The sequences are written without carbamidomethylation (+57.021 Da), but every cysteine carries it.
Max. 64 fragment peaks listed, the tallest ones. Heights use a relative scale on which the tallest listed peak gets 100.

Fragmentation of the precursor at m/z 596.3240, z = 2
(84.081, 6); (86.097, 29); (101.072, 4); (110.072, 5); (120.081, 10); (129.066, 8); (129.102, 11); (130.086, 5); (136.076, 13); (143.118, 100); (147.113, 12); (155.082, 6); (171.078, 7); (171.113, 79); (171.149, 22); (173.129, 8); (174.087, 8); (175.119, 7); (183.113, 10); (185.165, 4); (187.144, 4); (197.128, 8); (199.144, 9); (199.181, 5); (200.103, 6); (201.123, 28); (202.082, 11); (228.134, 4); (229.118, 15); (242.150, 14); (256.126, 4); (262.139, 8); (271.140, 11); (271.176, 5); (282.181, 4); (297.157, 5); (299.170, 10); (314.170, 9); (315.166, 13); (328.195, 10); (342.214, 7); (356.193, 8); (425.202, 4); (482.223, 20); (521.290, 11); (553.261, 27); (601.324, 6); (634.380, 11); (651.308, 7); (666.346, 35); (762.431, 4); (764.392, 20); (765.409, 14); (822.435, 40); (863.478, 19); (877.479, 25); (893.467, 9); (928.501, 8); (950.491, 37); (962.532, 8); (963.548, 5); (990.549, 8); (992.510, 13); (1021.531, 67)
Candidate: AVAGAGVLAGYDK (confidence 99%)
Chemical formula: C53H86N14O17
Calculated monoisotopic mass: 1190.6295 Da
Bond coverage: 11 of 12
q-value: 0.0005
Measured neutral mass: 1190.633 Da
Fragment ions: 143.118: a2; 171.113: b2; 1021.531: y11; 822.435: y8; 950.491: y10; 666.346: y6; 86.097: immonium L/I; 553.261: y5; 482.223: y4; 765.409: y7; 242.150: b3; 136.076: immonium Y; 147.113: y1; 129.102: y1-H2O; 299.170: b4; 893.467: y9; 262.139: y2; 129.066: internal-AG; 200.103: internal-AGA; 84.081: immonium K-NH3; 130.086: y1-NH3; 271.176: a4; 425.202: y3; 228.134: internal-VAG; 101.072: internal-AG-CO

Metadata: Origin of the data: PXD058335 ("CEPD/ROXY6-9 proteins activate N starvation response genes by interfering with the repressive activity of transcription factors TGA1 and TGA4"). Organism: Arabidopsis thaliana. Sample conditions: strain: Col-0; material: root; treatment: biotin 150 µM, 1 h; extract: streptavidin pull-down of biotinylated proteins. The protease used was trypsin. Instrument of acquisition: Q Exactive HF. Fragment peaks have been charge-reduced to 1+ wherever their charge could be determined.